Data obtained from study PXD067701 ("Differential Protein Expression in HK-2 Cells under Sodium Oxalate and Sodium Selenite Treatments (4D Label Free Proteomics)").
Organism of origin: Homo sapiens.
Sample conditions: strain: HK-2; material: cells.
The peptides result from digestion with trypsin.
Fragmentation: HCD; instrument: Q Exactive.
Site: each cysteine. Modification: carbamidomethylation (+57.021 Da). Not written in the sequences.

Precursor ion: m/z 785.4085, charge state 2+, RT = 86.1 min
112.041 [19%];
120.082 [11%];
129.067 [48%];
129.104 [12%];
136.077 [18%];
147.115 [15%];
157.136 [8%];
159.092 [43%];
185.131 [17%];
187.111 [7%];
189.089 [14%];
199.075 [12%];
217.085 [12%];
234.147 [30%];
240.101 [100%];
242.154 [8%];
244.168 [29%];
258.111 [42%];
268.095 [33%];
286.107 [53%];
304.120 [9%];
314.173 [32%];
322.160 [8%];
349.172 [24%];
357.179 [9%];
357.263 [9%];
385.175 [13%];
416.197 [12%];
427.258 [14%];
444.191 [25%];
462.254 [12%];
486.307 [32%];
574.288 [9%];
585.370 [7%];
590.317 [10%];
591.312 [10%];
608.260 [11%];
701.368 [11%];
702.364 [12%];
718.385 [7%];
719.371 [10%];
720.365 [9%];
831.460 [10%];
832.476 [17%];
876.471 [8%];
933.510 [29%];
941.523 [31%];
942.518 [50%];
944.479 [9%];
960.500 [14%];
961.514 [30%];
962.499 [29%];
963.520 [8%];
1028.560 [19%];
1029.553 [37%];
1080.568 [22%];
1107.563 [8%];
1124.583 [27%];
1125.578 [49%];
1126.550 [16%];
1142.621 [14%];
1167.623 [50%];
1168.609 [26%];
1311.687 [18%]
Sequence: DTSVSFGYQLDLPK 99%
Modifications: none
Elemental formula: C71H108N16O24
Precursor mass error: +19.2 ppm
Intensity explained: 25%
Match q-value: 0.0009
Protein's organism: Homo sapiens
Observed mass: 1568.802 Da
Residues whose order the peaks leave open: D1-T2, Y8-Q9, L10-L12
Peak assignments: 286.107 [b3-18]; 1167.623 [y10]; 933.510 [y8]; 244.168 [y2]; 1080.568 [y9]; 136.077 [immonium Y]; 147.115 [y1]; 189.089 [a2]; 385.175 [b4-18]; 217.085 [b2]; 129.104 [y1-18]; 199.075 [b2-18]; 120.082 [immonium F]; 719.371 [y13-17^2+]; 357.179 [QLD internal]; 304.120 [b3]; 876.471 [y7]; 585.370 [y5]